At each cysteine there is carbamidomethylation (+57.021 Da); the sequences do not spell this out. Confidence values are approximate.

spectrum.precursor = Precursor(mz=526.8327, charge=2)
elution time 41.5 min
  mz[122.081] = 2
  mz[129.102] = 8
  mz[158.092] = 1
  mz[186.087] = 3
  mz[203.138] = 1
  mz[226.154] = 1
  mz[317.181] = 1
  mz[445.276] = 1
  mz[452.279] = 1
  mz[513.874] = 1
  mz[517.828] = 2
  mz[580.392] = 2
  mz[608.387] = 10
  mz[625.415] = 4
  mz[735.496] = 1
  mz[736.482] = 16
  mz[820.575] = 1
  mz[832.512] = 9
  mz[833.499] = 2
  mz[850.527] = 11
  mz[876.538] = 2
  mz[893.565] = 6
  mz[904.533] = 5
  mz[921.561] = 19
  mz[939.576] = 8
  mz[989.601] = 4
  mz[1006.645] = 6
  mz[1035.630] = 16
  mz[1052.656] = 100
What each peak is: 1052.656 is prec, 921.561 is b8, 736.482 is b6, 850.527 is b7, 608.387 is b5, 832.512 is b7-H2O, 893.565 is a8, 904.533 is b8-NH3, 517.828 is prec-H2O^2, 833.499 is b7-NH3, 580.392 is a5, 445.276 is y4, 452.279 is b8-H2O^2, 317.181 is y3, 203.138 is y2
ID: RPQLLKNAL (confident, 99%)
Chemical formula: C47H85N15O12; Theoretical neutral mass: 1051.6502 Da; Backbone bonds with an ion: 4 of 8; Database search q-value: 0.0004; From protein: Heterochromatin protein 1-binding protein 3 (HP1BP3, Q5SSJ5); Residues: 297-305; Observed mass: 1051.651 Da; Order not fixed by the main ion series: R1-L5

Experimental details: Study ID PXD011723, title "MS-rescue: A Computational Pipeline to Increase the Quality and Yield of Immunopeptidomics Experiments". The sample was obtained from Homo sapiens. The analysis was done without digesting the sample with a protease. MS used: Orbitrap Fusion Lumos.